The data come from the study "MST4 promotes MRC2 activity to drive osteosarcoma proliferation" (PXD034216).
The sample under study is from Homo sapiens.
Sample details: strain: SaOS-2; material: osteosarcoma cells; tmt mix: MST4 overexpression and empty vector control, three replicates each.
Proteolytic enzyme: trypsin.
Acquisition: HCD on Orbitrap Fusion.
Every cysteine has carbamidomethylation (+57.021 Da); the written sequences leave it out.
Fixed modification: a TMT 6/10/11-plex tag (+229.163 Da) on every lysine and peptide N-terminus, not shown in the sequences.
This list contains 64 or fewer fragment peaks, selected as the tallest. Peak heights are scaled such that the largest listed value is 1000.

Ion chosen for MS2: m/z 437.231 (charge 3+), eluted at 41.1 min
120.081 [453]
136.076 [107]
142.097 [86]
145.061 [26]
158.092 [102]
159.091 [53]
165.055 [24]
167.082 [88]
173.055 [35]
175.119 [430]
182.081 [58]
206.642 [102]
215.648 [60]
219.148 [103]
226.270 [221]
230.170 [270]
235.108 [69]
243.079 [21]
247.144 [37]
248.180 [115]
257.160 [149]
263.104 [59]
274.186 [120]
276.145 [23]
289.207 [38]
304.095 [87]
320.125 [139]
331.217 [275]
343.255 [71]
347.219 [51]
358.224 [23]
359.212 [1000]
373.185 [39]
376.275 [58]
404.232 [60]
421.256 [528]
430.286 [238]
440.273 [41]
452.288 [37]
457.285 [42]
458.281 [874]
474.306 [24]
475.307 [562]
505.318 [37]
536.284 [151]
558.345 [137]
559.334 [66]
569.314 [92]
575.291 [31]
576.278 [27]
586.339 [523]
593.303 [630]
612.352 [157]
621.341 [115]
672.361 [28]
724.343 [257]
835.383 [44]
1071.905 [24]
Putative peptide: EVQMGDFVR
Match probability: 0.99
Also possible: none
Theoretical neutral mass: 1308.6699 Da; Matched intensity: 75%; Bond coverage: 8 of 8; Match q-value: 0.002; Protein match: Peptidyl-prolyl cis-trans isomerase FKBP10 (FKBP10, Q96AY3); Species: Homo sapiens; Precursor neutral mass: 1308.671 Da; Order not shown by the fragments: none
Identified fragments: 359.212 b1+, 458.281 b2+, 593.303 y5+, 421.256 y3+, 586.339 b3+, 120.081 immonium F, 175.119 y1+, 331.217 a1+, 230.170 cleaved tag, 724.343 y6+, 430.286 a2+, 536.284 y4+, 257.160 y2-NH3+, 320.125 int GDF, 558.345 a3+, 274.186 y2+, 219.148 int FV-CO, 158.092 y1-NH3+, 569.314 b3-NH3+, 304.095 int MGD, 235.108 int DF-CO, 404.232 y3-NH3+, 263.104 int DF, 835.383 y7-NH3+, 440.273 b2-H2O+, 247.144 int FV, 173.055 int GD, 575.291 y5-H2O+, 576.278 y5-NH3+, 145.061 int GD-CO